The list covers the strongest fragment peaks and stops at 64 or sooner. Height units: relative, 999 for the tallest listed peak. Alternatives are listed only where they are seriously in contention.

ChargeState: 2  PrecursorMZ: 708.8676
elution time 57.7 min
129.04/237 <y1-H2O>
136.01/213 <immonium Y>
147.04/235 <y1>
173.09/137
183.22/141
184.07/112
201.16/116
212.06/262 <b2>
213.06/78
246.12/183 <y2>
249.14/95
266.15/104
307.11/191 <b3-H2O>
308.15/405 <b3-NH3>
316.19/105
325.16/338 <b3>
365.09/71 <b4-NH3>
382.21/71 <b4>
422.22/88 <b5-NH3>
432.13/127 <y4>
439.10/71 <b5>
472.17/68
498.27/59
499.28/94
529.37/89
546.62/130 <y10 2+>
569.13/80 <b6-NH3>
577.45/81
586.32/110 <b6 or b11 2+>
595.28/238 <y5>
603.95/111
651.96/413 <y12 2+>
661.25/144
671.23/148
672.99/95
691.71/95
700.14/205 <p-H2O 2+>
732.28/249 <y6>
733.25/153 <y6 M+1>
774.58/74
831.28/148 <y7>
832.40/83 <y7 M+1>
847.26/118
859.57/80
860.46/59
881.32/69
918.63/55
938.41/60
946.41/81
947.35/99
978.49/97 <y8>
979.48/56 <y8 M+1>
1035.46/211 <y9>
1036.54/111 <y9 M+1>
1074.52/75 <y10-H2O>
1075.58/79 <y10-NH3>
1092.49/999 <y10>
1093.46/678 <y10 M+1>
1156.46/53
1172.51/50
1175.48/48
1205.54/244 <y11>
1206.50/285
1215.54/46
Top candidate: NPLGGFVHYGEVK [almost certain, 99%]
Molecular formula: C66H97N17O18
Monoisotopic mass: 1415.7197 Da
Mass error: +0.6 ppm
Cleavages seen: 11 of 12
Peptide ends: one end was not made by the enzyme
Residues the ladder does not order: G10-E11

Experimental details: Material from Xenopus laevis was analysed. The sample: material: egg extract; extract: biotinylated H3.3 N-terminal tail peptide pull-down, streptavidin beads. For digestion, trypsin was used. Instrument and fragmentation method: Orbitrap Fusion, HCD. The fragment scans are low resolution (about ±0.5 m/z).